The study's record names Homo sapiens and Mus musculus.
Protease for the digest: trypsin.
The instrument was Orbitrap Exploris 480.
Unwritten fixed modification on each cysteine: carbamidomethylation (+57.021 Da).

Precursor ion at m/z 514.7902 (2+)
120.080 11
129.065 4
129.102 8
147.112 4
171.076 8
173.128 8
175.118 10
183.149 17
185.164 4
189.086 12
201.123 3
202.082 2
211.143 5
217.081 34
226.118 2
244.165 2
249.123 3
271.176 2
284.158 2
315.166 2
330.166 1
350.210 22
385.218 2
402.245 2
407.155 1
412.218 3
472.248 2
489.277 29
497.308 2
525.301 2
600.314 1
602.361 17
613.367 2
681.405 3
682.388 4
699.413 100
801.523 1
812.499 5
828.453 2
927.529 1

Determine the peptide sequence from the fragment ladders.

Precursor m/z = 514.7902, charge = 2+, neutral mass = 1027.566 Da.

y series, C-terminal end first, starting from the mass of water plus a proton (19.018):
y1 175.118: +156.100 = R
y3 402.245: +227.127 = a gap that fits A + R, or L/I + N, or Q + V (order open)
y4 489.277: +87.032 = S
y5 602.361: +113.084 = L/I
y6 699.413: +97.052 = P
y7 812.499: +113.086 = L/I
y8 927.529: +115.030 = D
From: last y ion; to: whole peptide (MH+); difference: 101.04 = T

b ions, from the N-terminus, starting at a proton (1.007):
b2 217.081: +216.074 = a gap that fits D + T, or E + S (order open)
b3 330.166: +113.085 = L/I

These steps get as far as TDLPLS[227.127]R, leaving the gaps open. I and L are not distinguished.

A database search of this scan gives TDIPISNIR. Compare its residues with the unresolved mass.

The gap of 227.127 is NI, calculated 227.127.
Whole peptide: calculated 1027.566 Da, measured 1027.566.

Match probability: 99%
Identified fragments:
- 173.128: internal IS-CO
- 175.118: y1+
- 183.149: internal IP-CO
- 189.086: a2+
- 201.123: internal IS
- 202.082: internal SN
- 211.143: internal IP
- 217.081: b2+
- 271.176: y2-NH3+
- 315.166: internal ISN
- 330.166: b3+
- 350.210: y6++
- 385.218: y3-NH3+
- 402.245: y3+
- 412.218: internal PISN
- 472.248: y4-NH3+
- 489.277: y4+
- 525.301: internal PISNI
- 602.361: y5+
- 681.405: y6-H2O+
- 682.388: y6-NH3+
- 699.413: y6+
- 812.499: y7+
- 927.529: y8+